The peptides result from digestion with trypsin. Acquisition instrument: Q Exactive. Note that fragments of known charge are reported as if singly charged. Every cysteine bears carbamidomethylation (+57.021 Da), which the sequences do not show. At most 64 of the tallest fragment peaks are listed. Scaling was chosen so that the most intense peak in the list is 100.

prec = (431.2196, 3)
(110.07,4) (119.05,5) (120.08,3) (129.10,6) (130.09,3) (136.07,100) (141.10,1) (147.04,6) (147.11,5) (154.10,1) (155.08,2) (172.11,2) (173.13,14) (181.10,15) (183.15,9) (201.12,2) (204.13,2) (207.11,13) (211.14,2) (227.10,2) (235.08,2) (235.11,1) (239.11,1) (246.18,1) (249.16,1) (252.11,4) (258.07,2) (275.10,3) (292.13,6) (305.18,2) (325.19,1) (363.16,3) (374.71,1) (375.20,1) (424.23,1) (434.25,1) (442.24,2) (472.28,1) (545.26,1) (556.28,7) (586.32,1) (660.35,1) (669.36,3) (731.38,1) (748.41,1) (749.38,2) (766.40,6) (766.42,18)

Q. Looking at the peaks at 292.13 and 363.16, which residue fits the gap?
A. For a gap of 71.03, the match is alanine (A), with residue mass 71.04.

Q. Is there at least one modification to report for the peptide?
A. None to report.

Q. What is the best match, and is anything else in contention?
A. YQAYPINHTGK - 99%

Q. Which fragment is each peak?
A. y1+ at 147.11, y2+ at 204.13, y3+ at 305.18, y4+ at 442.24, y5+ at 556.28, y6+ at 669.36, y7+ at 766.42, b2+ at 292.13, b3+ at 363.16, y1-H2O+ at 129.10, y1-NH3+ at 130.09, y4-H2O+ at 424.23, y7-H2O+ at 748.41, y7-NH3+ at 749.38, y7-H2O++ at 374.71, y7-NH3++ at 375.20, b2-NH3+ at 275.10, internal PI-CO at 183.15, internal AY-CO at 207.11, internal PI at 211.14, internal AY at 235.11, internal HT at 239.11, internal NH at 252.11, internal PIN at 325.19, immonium H at 110.07, immonium Y at 136.07